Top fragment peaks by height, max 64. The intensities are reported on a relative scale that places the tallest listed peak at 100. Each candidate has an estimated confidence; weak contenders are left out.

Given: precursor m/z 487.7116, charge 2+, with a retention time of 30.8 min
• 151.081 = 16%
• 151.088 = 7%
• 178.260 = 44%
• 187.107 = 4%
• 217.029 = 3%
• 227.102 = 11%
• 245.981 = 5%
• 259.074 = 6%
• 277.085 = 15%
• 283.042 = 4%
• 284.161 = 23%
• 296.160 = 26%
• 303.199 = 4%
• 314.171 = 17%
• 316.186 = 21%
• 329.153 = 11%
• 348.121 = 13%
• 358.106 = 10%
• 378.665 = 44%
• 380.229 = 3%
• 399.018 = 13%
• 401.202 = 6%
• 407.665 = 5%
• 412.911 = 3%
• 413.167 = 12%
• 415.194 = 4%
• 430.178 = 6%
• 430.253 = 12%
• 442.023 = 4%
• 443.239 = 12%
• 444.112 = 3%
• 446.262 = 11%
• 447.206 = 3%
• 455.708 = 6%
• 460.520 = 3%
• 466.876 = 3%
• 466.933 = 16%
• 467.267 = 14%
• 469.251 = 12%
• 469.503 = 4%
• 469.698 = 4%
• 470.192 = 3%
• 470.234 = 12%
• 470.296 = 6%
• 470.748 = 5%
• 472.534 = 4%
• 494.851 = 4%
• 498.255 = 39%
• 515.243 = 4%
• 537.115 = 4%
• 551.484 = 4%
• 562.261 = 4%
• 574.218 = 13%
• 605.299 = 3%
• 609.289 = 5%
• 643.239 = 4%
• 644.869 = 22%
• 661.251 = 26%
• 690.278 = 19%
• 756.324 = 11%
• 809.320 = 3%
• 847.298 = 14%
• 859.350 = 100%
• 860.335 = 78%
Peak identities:
y3 +PTP 314.171
y4 +S 401.202
y5 +P 498.255
b3 +AEM[Oxidation] 348.121
b5 +EP 574.218
b6 +S 661.251
b8 +PT 859.350
y3-H2O 296.160
y6-H2O 609.289
y7-H2O 756.324
b4-CH4SO 413.167
b6-H2O 643.239
precursor-CH4SO++ 455.708
Proposed peptide: AEM[Oxidation]EPSPTP
Certainty: 0.99
Modified residues: oxidation on M3 | Precursor error: +2.4 ppm | Explained intensity: 33% | Measured neutral mass: 973.409 Da | Order taken from the database: A1-M3, P7-T8

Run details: The origin of the sample is Homo sapiens. The sample: material: brain tumor tissue; clinical group: medulloblastoma; extract: HLA class I immunoprecipitation (W6/32). Measurement was carried out with no protease digestion. Measured on Orbitrap Fusion Lumos (CID).